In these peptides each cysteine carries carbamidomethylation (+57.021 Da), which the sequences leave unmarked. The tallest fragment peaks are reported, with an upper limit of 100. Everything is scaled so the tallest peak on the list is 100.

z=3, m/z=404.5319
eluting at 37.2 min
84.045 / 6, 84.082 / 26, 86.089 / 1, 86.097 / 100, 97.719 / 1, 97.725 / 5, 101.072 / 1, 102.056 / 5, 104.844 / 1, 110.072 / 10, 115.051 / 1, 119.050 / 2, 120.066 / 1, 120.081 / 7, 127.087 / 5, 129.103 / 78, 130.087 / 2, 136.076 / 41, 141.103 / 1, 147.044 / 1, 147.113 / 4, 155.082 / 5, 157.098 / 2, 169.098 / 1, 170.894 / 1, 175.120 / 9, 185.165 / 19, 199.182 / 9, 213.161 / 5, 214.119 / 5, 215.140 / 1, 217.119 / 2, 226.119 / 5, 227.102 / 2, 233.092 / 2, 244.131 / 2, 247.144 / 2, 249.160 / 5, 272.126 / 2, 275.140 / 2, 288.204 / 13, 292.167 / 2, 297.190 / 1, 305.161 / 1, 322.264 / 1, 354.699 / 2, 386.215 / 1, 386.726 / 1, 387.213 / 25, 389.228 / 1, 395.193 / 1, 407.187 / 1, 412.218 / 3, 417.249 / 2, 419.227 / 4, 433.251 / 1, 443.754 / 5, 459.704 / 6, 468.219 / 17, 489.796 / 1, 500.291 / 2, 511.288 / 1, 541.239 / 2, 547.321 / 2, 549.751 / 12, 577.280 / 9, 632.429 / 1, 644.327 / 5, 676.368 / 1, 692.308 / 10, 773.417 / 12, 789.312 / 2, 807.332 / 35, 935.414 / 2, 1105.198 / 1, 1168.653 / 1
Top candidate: IYKDDCELR
Est. probability: 99%
Modified residues: only the fixed ones
Theoretical neutral mass: 1210.5652 Da
Cleavages seen: 8 of 8
Protein: Kazal-like domain-containing protein (NEMVEDRAFT_v1g113718, A7SCV7)
Residues: 176-184
Organism: Nematostella vectensis
Stretches of unproven order: none
Peak labels: imm. E-18 (84.05), imm. K-17 (84.08), imm. L/I (86.10), imm. E (102.06), imm. Y (136.08), y1 (175.12), internal KD (244.13), a2 (249.16), y2 (288.20), internal YK (292.17), y3 (417.25), y7-17^2 (459.70), y7^2 (468.22), y8-17^2 (541.24), y8^2 (549.75), y4 (577.28), y5 (692.31), y6 (807.33)

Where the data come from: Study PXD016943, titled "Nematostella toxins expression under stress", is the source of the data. Material from Nematostella vectensis was analysed. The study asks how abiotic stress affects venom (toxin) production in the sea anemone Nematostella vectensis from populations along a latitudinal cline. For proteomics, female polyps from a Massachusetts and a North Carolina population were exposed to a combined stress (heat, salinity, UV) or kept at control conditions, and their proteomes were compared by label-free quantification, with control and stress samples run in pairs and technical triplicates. Protease used: trypsin. Instrument: Q Exactive (fragmentation by HCD).